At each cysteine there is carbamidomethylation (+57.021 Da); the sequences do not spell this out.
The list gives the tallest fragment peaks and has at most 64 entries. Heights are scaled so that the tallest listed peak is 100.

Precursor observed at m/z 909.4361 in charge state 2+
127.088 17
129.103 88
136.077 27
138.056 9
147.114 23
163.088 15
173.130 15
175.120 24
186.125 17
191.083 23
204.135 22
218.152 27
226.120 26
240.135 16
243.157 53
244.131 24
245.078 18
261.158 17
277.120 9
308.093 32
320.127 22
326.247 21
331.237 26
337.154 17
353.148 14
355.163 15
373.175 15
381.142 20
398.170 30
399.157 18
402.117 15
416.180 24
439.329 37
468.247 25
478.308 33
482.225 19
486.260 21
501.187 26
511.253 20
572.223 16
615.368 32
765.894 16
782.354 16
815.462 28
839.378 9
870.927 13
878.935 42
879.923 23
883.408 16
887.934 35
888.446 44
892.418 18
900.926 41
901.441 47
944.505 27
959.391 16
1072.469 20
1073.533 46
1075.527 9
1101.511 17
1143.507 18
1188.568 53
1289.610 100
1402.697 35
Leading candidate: EDK(carb)LTDEEAEHFLAK
Certainty: strong, 85%
Chemical formula: C78H120N20O30; Intensity explained: 37%; Precursor neutral mass: 1816.858 Da
Assignments:
ion	m/z
y1+	147.114
y2+	218.152
y3+	331.237
y4+	478.308
y5+	615.368
y9+	1073.533
y10+	1188.568
y11+	1289.610
y12+	1402.697
b2+	245.078
b3+	416.180
y1-H2O+	129.103
b3-H2O+	398.170
b3-NH3+	399.157
b4-H2O+	511.253
precursor-NH3++	900.926

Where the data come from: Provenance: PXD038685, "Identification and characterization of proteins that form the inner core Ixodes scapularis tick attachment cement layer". Species in the dataset: Ixodes scapularis and Oryctolagus cuniculus. Protease used: trypsin. Mass spectrometer used: Q Exactive HF.